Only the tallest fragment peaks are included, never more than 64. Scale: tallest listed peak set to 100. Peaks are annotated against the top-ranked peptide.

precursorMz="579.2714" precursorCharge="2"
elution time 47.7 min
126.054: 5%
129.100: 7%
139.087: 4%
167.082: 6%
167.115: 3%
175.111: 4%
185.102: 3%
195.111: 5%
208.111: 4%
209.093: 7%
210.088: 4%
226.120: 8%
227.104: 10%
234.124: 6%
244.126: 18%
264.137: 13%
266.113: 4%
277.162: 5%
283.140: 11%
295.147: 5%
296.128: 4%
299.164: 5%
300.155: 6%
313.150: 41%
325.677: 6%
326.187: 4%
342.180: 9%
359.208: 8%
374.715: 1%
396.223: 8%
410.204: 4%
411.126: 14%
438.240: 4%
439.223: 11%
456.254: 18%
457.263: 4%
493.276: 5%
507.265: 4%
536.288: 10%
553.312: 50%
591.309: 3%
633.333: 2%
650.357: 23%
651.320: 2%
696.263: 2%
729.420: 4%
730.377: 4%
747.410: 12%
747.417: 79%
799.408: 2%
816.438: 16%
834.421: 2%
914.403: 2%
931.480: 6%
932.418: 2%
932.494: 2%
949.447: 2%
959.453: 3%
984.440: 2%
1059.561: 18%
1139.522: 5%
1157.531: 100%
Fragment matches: int. PP = 195.111; b2-H2O = 226.120; b2-NH3 = 227.104; b2 = 244.126; y5^2 = 277.162; b3-H3PO4 = 313.150; y3-NH3 = 342.180; y3 = 359.208; b4-H3PO4 = 410.204; b3 = 411.126; y4-H2O = 438.240; y4-NH3 = 439.223; y4 = 456.254; b5-H3PO4 = 507.265; y5-NH3 = 536.288; y5 = 553.312; y6-NH3 = 633.333; y6 = 650.357; y7-NH3 = 730.377; y7 = 747.417; y8-H3PO4 = 816.438; y8 = 914.403; y9-H3PO4 = 931.480; precursor = 1157.531
Proposed peptides:
* KDS[Phospho]PPPPPSR [high]
Mods: phosphorylation on S3
Formula: C47H77N14O18P
Calculated monoisotopic mass: 1156.5278 Da
Precursor mass error: +0.4 ppm
Explained intensity: 70%
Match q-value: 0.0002
Measured neutral mass: 1156.528 Da
Order not fixed by the main ion series: K1-D2, P8-R10

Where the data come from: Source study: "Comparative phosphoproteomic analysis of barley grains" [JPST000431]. Recorded for this sample: organism: Hordeum vulgare; material: seed embryo; extract: phosphopeptide enrichment (HAMMOC). Digestion: trypsin. The experiment used TripleTOF 5600 as its mass spectrometer.